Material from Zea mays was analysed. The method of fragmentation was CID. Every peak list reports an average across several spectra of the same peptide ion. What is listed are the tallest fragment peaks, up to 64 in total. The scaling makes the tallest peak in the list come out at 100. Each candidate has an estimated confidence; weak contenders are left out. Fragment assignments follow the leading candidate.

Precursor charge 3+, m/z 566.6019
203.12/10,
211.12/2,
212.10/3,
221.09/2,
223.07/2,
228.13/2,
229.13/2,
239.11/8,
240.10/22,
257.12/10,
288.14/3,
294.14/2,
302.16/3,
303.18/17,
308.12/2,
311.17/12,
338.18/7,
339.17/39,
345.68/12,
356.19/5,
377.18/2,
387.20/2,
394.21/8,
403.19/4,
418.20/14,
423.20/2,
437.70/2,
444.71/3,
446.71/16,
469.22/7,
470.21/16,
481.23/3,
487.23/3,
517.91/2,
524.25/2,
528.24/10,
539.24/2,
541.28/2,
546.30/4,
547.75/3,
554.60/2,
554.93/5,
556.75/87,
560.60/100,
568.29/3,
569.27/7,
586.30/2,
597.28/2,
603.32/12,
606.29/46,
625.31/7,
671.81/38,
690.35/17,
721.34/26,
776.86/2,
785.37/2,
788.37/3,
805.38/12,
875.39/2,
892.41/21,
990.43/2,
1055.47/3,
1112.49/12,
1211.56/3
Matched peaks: internal GY at 221.09, internal QV at 228.13, a2 at 229.13, b2-H2O at 239.11, b2-NH3 at 240.10, b2 at 257.12, internal MVG at 288.14, y6²⁺ at 302.16, y3 at 303.18, internal GYS at 308.12, b3-H2O at 338.18, b3-NH3 at 339.17, y7²⁺ at 345.68, b3 at 356.19, internal VMVG at 387.20, y8²⁺ at 403.19, y4 at 418.20, y9-H2O²⁺ at 437.70, y9²⁺ at 446.71, b4-H2O at 469.22, b4-NH3 at 470.21, y14³⁺ at 481.23, b4 at 487.23, y10²⁺ at 528.24, y5 at 546.30, y11-H2O²⁺ at 547.75, y11²⁺ at 556.75, parent-H2O³⁺ at 560.60, b5-H2O at 568.29, b5-NH3 at 569.27, b5 at 586.30, y12-H2O²⁺ at 597.28, y6 at 603.32, y12²⁺ at 606.29, b6-H2O at 625.31, y13²⁺ at 671.81, y7 at 690.35, y14²⁺ at 721.34, y15-NH3²⁺ at 776.86, y15²⁺ at 785.37, b7-H2O at 788.37, y8 at 805.38, y9 at 892.41, b9-H2O at 990.43, y10 at 1055.47, y11 at 1112.49, y12 at 1211.56
Possible sequences: {"QQVMVGYSDSGKDAGR": "almost certain, 99%"}
Formula: C69H112N22O26S | Monoisotopic mass: 1696.7839 Da | Bonds covered: 13 of 15 | Protein: Phosphoenolpyruvate carboxylase 1 (PEP1, P04711) | Residues: 595-610 | Organism: Zea mays | Order taken from the database: A14-R16